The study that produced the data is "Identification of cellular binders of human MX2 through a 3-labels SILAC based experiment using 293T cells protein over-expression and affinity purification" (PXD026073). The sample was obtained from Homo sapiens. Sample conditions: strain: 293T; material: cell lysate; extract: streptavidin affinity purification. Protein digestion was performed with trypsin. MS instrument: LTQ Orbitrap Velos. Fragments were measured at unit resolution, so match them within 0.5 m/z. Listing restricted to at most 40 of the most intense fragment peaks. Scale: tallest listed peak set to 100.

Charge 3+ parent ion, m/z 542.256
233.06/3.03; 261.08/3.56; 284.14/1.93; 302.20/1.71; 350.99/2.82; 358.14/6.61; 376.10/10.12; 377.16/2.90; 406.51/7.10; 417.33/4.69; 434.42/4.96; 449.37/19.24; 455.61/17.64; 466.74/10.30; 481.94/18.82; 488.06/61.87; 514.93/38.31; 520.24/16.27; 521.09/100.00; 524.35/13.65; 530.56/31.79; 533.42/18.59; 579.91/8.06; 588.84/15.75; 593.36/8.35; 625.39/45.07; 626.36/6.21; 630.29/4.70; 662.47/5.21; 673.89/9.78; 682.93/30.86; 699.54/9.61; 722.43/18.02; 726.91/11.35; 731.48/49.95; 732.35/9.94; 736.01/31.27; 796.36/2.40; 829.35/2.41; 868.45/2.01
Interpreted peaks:
- 302.20: y2
- 449.37: y3
- 829.35: y6
- 625.39: y9++
- 417.33: y9+++
- 682.93: y10++
- 455.61: y10+++
- 731.48: y11++
- 488.06: y11+++
- 261.08: b2
- 376.10: b3
- 796.36: b6
- 588.84: b9++
- 662.47: b10++
- 736.01: b11++
- 284.14: y2-H2O
- 673.89: y10-H2O++
- 722.43: y11-H2O++
- 358.14: b3-H2O
- 579.91: b9-H2O++
- 726.91: b11-H2O++
- 233.06: a2
- 377.16: b3 13C
Peptide matches:
  YPDHM[+15.9949]K[+8.0142]QHDFFK[+8.0142] (confident, 98%)
Mods: oxidation on M5, a heavy SILAC label on K6 and a heavy SILAC label on K12; Formula: C62[13C]12H101N15[15N]4O20S; Theoretical neutral mass: 1623.7475 Da; Intensity explained: 54%; Backbone bonds with an ion: 7 of 11; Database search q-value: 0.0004; Protein match: Green fluorescent protein (GFP, P42212); Position in protein: 74-85; Protein's organism: Aequorea victoria